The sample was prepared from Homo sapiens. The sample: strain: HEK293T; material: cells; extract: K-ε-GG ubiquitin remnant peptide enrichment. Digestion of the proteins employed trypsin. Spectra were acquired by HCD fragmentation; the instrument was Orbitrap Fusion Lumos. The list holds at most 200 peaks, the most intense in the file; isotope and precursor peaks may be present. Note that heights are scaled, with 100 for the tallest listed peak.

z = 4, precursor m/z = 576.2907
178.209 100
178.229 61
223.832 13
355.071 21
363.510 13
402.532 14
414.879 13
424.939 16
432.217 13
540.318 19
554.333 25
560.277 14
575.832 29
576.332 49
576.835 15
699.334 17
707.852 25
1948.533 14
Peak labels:
| m/z | ion |
|---|---|
| 432.217 | y4 |
| 560.277 | y5 |
| 699.334 | b12-NH3^2 |
| 707.852 | b12^2 |
Potential peptides:
* QGRPK(gg)AQHQDPGLGGTQEGAR, 60%
* something unlisted, 40%